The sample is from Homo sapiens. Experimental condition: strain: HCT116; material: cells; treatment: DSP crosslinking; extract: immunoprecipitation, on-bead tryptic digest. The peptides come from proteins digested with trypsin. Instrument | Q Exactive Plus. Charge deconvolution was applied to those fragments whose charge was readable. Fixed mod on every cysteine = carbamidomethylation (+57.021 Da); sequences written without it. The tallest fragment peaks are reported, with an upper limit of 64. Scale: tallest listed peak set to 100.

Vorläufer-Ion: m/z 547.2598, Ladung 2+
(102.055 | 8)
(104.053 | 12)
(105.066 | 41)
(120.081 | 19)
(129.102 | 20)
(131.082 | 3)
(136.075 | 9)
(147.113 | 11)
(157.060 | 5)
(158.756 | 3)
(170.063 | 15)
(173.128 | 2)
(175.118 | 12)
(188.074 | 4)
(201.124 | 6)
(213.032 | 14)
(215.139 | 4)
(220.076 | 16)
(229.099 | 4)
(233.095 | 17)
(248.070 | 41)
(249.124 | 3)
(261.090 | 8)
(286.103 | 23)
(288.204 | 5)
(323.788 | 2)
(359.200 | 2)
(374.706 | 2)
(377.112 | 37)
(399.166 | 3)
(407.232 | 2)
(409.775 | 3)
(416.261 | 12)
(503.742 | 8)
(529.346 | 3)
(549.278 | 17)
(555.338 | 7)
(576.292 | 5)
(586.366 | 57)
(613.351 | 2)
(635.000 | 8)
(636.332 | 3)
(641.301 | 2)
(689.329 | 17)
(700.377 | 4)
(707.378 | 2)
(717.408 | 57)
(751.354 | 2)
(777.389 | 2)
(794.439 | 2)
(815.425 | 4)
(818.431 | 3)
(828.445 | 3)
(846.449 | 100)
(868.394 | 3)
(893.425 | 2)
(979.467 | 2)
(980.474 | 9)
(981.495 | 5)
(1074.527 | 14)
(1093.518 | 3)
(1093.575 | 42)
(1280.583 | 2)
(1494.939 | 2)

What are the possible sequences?
#1 SCEMGLQLR | 99%

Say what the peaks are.
y(7)+ = 846.449; y(5)+ = 586.366; y(6)+ = 717.408; b(2)+ = 248.070; b(3)+ = 377.112; internal EM-CO = 233.095; a(2)+ = 220.076; imm(M) = 104.053; y(1)+ = 175.118; y(3)+ = 416.261; imm(E) = 102.055; y(8)++ = 503.742; internal EM = 261.090; y(2)+ = 288.204; y(6)-NH3+ = 700.377; y(7)-H2O+ = 828.445; y(4)+ = 529.346; parent+ = 1093.518

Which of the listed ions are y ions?
y1, y2, y3, y4, y5, y6, y7 and y8.

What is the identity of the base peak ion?
Identity of m/z 846.449: y(7)+ - the last 7 residues (EMGLQLR), charge 1+.

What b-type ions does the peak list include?
b2 and b3.